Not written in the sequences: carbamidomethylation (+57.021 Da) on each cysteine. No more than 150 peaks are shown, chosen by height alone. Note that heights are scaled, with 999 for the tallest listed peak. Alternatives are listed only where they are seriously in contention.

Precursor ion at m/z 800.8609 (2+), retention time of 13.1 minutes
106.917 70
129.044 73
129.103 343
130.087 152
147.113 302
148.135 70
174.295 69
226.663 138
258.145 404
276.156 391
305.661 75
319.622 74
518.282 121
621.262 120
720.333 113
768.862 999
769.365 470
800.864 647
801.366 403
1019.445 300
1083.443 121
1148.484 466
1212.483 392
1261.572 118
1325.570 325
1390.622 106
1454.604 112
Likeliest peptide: YGREDVTM[Oxidation]DEIEK [0.99]
Chemical formula: C66H105N17O27S | Monoisotopic mass: 1599.7087 Da | Precursor error: -0.9 ppm | Share of listed intensity explained: 92% | Bond coverage: 6 of 12 | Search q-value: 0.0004 | Observed mass: 1599.707 Da | Order not shown by the fragments: Y1-D5, T7-D9
Peak identities: y1 +K = 147.113, y2 +E = 276.156, y4 +EI = 518.282, b5 = 621.262, b6 +V = 720.333, b9 +TM[Oxidation]D = 1083.443, b10 +E = 1212.483, b11 +I = 1325.570, b12 +E = 1454.604, y1-18 = 129.103, y1-17 = 130.087, y2-18 = 258.145, b9-64 = 1019.445, b10-64 = 1148.484, b11-64 = 1261.572, b12-64 = 1390.622, precursor-64^2 = 768.862, precursor^2 = 800.864, precursor-64^2 isotope = 769.365, precursor^2 isotope = 801.366

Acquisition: The sample was prepared from Mus musculus. Biotinylated probe pulldowns from NIH3T3 cell lysates; on-bead reduction, alkylation and trypsin digestion; C18 stage-tip desalting; TMT6/TMT10 labelling or label-free; Orbitrap Eclipse with real-time search and Q Exactive HF. Conditions of this sample: strain: NIH3T3; material: cell lysate; extract: biotinylated 20(S)-hydroxycholesterol probe pulldown. The proteins were cleaved with trypsin. Fragmentation = HCD.